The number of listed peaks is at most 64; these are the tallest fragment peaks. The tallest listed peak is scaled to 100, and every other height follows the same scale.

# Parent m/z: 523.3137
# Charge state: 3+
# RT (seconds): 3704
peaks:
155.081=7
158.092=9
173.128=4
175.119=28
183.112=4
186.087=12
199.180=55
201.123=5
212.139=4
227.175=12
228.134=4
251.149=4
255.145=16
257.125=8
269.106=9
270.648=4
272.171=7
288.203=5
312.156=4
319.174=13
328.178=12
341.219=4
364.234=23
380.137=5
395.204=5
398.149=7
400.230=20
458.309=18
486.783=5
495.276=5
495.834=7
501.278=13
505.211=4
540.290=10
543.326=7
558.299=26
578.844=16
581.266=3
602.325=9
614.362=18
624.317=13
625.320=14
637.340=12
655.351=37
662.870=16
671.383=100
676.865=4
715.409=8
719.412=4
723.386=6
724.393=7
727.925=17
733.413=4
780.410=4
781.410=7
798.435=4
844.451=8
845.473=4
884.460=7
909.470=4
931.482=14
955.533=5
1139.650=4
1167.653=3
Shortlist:
1) LINAAIKDRDIAVR: 0.99
Calculated mass: 1566.9206 Da; Explained intensity: 49%; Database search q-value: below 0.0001
Ions assigned: y1-NH3+ (158.092) | y1+ (175.119) | int. NA (186.087) | a2+ (199.180) | b2+ (227.175) | int. IN (228.134) | int. NAA (257.125) | b3+ (341.219) | int. KDR (400.230) | y4+ (458.309) | y8++ (486.783) | y9++ (543.326) | y10++ (578.844) | y11++ (614.362) | y12-NH3++ (662.870) | y12++ (671.383) | y13-NH3++ (719.412) | y13++ (727.925) | y8-NH3+ (955.533) | y10-NH3+ (1139.650)
Probably co-isolated: ISEINAEIR/2 at m/z 522.79, with b2+ (201.123) | y2+ (288.203) | y5+ (602.325) | y6+ (715.409) | y7+ (844.451) | y8+ (931.482)

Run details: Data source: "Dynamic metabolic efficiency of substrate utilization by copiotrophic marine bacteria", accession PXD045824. The study covers Alteromonas macleodii and Ruegeria pomeroyi DSS-3. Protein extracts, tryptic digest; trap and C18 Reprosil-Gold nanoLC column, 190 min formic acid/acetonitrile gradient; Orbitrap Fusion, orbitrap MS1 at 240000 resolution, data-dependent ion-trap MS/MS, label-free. Sample conditions: strain: DSS-3; material: cells; medium: acetate. The digestion used trypsin. The instrument was Orbitrap Fusion.